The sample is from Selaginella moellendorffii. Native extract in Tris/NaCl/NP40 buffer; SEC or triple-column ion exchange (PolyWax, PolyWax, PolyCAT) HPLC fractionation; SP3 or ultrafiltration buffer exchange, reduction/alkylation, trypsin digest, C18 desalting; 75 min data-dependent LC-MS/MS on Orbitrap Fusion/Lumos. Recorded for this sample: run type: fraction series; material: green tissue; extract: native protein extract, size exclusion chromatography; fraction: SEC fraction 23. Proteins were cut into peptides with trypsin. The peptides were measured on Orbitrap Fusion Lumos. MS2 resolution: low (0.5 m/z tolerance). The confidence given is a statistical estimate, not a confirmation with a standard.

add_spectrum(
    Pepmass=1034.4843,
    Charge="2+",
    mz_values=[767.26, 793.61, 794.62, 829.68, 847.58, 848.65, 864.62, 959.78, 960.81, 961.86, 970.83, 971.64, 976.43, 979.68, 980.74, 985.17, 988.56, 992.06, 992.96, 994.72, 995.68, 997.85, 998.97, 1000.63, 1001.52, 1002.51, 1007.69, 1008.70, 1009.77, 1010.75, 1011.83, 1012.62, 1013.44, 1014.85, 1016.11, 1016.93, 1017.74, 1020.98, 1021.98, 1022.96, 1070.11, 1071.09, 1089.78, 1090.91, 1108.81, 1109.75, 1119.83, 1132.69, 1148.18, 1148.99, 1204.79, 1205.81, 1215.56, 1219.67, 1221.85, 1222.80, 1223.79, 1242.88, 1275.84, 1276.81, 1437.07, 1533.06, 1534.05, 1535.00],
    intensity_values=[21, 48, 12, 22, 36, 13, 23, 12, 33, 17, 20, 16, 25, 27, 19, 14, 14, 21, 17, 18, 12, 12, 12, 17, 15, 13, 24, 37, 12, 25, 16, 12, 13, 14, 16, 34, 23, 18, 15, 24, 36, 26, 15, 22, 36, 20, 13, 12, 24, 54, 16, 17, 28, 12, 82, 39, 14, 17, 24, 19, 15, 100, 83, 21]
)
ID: GAFMEPTILEDAPFDTDAK 0.90
PTMs: none
Molecular formula: C92H138N20O32S
Calculated mass: 2066.9507 Da
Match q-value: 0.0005
Protein's organism: Selaginella moellendorffii
Stretches of unproven order: G1-A2, F3-E5, P6-I8, P13-K19
Annotated peaks: y14(2+) at 767.26, y7 at 793.61, y7+i at 794.62, b8-H2O at 829.68, b8 at 847.58, b8+i at 848.65, y8 at 864.62, b9 at 960.81, b9+i at 961.86, y17(2+) at 970.83, y9 at 979.68, y9+i at 980.74, b10 at 1089.78, y10 at 1108.81, y10+i at 1109.75, b11 at 1204.79, y11 at 1221.85, y11+i at 1222.80, b12 at 1275.84, b12+i at 1276.81, y14 at 1533.06, y14+i at 1534.05